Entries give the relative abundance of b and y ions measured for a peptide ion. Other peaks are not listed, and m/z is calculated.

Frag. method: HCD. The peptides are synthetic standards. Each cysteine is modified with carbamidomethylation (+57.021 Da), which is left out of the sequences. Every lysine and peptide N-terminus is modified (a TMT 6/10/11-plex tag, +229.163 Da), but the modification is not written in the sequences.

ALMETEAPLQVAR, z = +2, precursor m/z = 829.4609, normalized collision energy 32
175.119 | 0.50 y1; 246.156 | 0.08 y2; 301.207 | 1.00 b1; 345.224 | 0.08 y3; 414.291 | 0.77 b2;
473.283 | 0.08 y4; 545.332 | 0.38 b3; 674.374 | 0.46 b4; 683.420 | 0.35 y6; 754.457 | 0.58 y7;
775.422 | 0.23 b5; 883.500 | 0.19 y8; 904.465 | 0.58 b6; 975.502 | 0.85 b7; 984.547 | 0.42 y9;
1113.590 | 0.35 y10; 1185.639 | 0.12 b9; 1244.630 | 0.42 y11; 1313.697 | 0.08 b10; 1357.714 | 0.35 y12

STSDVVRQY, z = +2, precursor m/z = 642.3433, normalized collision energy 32
182.081 | 0.02 y1; 310.140 | 0.05 y2; 317.202 | 0.09 b1; 418.250 | 0.05 b2; 466.241 | 0.04 y3;
487.777 | 0.49 b7^2+; 505.282 | 0.03 b3; 551.806 | 0.18 b8^2+; 565.309 | 0.03 y4; 620.309 | 1.00 b4;
664.378 | 0.68 y5; 719.377 | 0.45 b5; 779.405 | 0.03 y6; 818.446 | 0.26 b6; 866.437 | 0.06 y7;
967.484 | 0.11 y8; 974.547 | 0.01 b7

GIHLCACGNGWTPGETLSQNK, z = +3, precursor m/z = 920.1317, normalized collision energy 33
287.192 | 0.05 b1; 376.276 | 0.44 y1; 400.276 | 0.15 b2; 405.728 | 0.11 b5^2+; 441.247 | 0.09 b6^2+;
490.319 | 0.24 y2; 521.262 | 0.16 b7^2+; 537.335 | 0.27 b3; 601.833 | 0.58 y9^2+; 606.794 | 0.37 b9^2+;
618.377 | 0.22 y3; 635.305 | 1.00 b10^2+; 650.419 | 0.33 b4; 652.356 | 0.22 y10^2+; 705.409 | 0.54 y4;
728.345 | 0.08 b11^2+; 778.869 | 0.23 b12^2+; 810.449 | 0.17 b5; 818.493 | 0.24 y5; 881.486 | 0.20 b6;
1041.517 | 0.10 b7; 1048.584 | 0.07 y7; 1098.539 | 0.08 b8; 1105.605 | 0.16 y8; 1202.658 | 0.85 y9;
1212.582 | 0.08 b9; 1269.603 | 0.12 b10; 1303.706 | 0.19 y10

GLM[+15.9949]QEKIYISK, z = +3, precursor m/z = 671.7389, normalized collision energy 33
287.192 | 0.24 b1; 376.276 | 0.42 y1; 400.276 | 0.29 b2; 463.308 | 1.00 y2; 547.311 | 0.12 b3;
576.392 | 0.78 y3; 581.339 | 0.54 b6^2+; 605.402 | 0.83 y6^2+; 637.881 | 0.77 b7^2+; 669.924 | 0.24 y7^2+;
719.412 | 0.42 b8^2+; 733.953 | 0.20 y8^2+; 739.455 | 0.98 y4; 775.954 | 0.38 b9^2+; 804.412 | 0.11 b5;
807.470 | 0.08 y9^2+; 819.470 | 0.07 b10^2+; 852.539 | 0.37 y5

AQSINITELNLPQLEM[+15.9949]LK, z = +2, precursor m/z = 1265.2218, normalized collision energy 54
301.207 | 1.00 b1; 376.276 | 0.20 y1; 429.266 | 0.98 b2; 489.360 | 0.04 y2; 516.298 | 0.77 b3;
629.382 | 0.28 b4; 743.425 | 0.46 b5; 856.509 | 0.07 b6; 957.557 | 0.04 b7; 1086.599 | 0.02 b8

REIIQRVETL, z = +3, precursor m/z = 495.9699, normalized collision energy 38
132.102 | 1.00 y1; 193.639 | 0.50 b1^2+; 233.150 | 0.75 y2; 258.161 | 0.88 b2^2+; 314.703 | 0.25 b3^2+;
371.245 | 0.50 b4^2+; 435.274 | 0.50 b5^2+; 617.362 | 0.25 y5; 627.380 | 0.25 b8^2+; 628.398 | 0.12 b3;
745.420 | 0.63 y6; 858.504 | 0.50 y7; 971.588 | 0.25 y8

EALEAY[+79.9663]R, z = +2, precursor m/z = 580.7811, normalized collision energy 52
175.119 | 0.92 y1; 359.213 | 0.74 b1; 418.149 | 0.09 y2; 430.250 | 1.00 b2; 489.186 | 0.23 y3;
543.334 | 0.48 b3; 672.377 | 0.33 b4; 731.312 | 0.03 y5; 743.414 | 0.04 b5; 802.349 | 0.06 y6

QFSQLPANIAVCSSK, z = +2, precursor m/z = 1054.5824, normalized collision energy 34
358.229 | 0.46 b1; 376.276 | 0.36 y1; 463.308 | 0.15 y2; 505.297 | 0.29 b2; 550.340 | 0.24 y3;
592.329 | 0.28 b3; 710.370 | 0.50 y4; 720.388 | 1.00 b4; 809.439 | 0.27 y5; 833.472 | 1.00 b5;
880.476 | 0.38 y6; 993.560 | 0.12 y7; 1001.562 | 0.08 b7; 1107.603 | 0.10 y8; 1115.605 | 0.12 b8;
1228.689 | 0.07 b9; 1275.693 | 0.61 y10; 1299.726 | 0.07 b10; 1388.777 | 0.09 y11